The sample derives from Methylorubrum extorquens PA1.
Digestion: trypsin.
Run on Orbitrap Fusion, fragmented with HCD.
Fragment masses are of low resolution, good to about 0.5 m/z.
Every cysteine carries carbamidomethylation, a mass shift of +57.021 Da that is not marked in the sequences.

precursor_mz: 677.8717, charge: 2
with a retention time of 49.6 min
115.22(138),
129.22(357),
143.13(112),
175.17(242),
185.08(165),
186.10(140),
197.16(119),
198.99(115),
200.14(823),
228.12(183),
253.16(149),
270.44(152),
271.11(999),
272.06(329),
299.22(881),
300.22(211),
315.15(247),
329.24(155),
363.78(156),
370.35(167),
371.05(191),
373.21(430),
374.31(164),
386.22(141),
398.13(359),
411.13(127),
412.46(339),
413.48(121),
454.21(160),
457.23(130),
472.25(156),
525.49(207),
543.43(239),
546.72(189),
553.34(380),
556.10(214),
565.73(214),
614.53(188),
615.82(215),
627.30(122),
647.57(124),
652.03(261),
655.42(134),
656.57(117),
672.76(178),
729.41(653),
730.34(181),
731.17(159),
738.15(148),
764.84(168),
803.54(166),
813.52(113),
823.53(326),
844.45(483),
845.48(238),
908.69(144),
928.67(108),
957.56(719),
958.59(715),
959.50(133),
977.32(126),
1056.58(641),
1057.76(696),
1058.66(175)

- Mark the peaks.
  175.17,y1 +R
373.21,y3 +TP
472.25,y4 +V
543.43,y5 +A
614.53,y6 +A
729.41,y7 +D
844.45,y8 +D
957.56,y9 +I
1056.58,y10 +V
143.13,b2 +AA
200.14,b3 +G
299.22,b4 +V
398.13,b5 +V
370.35,a5
730.34,y7+i
845.48,y8+i

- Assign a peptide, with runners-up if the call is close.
  AAGVVIDDAAVTPR (high)